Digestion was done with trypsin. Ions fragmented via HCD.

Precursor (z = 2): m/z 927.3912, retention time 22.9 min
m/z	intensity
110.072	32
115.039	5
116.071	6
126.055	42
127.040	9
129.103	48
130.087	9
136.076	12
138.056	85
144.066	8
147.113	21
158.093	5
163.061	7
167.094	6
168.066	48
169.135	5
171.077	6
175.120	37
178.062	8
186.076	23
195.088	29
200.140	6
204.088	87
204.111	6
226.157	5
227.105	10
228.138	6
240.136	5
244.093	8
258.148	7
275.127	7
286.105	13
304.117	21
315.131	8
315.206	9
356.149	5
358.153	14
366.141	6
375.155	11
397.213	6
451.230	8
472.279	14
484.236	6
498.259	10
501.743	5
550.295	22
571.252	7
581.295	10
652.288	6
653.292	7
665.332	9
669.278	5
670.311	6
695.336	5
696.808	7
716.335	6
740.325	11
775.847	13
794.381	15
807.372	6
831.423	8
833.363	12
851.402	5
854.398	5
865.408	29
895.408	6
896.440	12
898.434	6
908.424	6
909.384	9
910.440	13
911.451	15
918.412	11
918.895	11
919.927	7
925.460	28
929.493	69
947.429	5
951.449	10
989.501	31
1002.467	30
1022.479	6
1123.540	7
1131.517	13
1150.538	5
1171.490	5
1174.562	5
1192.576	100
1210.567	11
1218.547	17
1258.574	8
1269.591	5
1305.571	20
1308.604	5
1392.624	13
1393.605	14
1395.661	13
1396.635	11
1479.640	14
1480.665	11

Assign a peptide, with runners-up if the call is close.
  STDASSSSEHAEDVFER (0.99)

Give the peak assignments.
y1 +R 175.120; y3 +FE 451.230; y4 +V 550.295; y5 +D 665.332; y6 +E 794.381; y7 +A 865.408; y8 +H 1002.467; y8++ 501.743; y9 +E 1131.517; y10 +S 1218.547; y11 +S 1305.571; y11++ 653.292; y12 +S 1392.624; y12++ 696.808; y13 +S 1479.640; y13++ 740.325; y14++ +A 775.847; y15++ +D 833.363; b3 +STD 304.117; b4 +A 375.155; y1-NH3 158.093; b2-H2O 171.077; b3-H2O 286.105; precursor-NH3++ 918.895; H immonium 110.072